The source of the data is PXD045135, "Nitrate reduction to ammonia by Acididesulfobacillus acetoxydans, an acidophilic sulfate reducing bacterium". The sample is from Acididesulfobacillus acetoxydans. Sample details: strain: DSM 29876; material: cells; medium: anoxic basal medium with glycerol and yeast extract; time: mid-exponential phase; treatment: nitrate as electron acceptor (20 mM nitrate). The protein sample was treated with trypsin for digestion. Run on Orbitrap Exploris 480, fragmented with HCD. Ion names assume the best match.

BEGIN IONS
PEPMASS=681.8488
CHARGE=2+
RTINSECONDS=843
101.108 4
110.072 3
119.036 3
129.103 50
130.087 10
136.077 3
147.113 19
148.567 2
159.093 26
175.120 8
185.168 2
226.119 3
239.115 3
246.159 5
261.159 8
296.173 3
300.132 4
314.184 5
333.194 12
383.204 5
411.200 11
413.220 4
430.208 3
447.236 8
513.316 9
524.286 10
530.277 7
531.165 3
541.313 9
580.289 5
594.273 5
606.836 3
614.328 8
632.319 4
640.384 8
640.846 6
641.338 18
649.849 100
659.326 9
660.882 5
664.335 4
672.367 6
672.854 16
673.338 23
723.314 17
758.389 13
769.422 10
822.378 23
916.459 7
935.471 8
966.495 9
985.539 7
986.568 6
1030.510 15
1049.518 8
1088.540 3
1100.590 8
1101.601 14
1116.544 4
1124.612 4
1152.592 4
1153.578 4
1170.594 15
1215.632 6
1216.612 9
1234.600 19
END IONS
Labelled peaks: {"147.113": "y1+", "333.194": "y2+", "447.236": "y3+", "594.273": "y4+", "723.314": "y5+", "822.378": "y6+", "935.471": "y7+", "1049.518": "y8+", "1234.600": "y10+", "314.184": "b3+", "541.313": "b5+", "640.384": "b6+", "769.422": "b7+", "916.459": "b8+", "1030.510": "b9+", "129.103": "y1-H2O+", "130.087": "y1-NH3+", "430.208": "y3-NH3+", "530.277": "y4-CH4SO+", "758.389": "y6-CH4SO+", "580.289": "y9-H2O++", "1170.594": "y10-CH4SO+", "296.173": "b3-H2O+", "411.200": "b4-NH3+", "524.286": "b5-NH3+", "1152.592": "b10-CH4SO+", "101.108": "a1+", "513.316": "a5+", "649.849": "prec-CH4SO++", "672.854": "prec-H2O++", "673.338": "prec-NH3++", "300.132": "internal-GQN", "159.093": "immonium W"}
Top candidate: KGQNIVEM(+15.99)NWK - high
Formula: C59H95N17O18S; Calculated mass: 1361.6762 Da; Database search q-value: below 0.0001; Source protein: Pyruvate:ferredoxin oxidoreductase (DEACI_1060, A0A8S0XVN2); Position in protein: 592-602; Measured neutral mass: 1361.683 Da; Residues whose order the peaks leave open: G2-Q3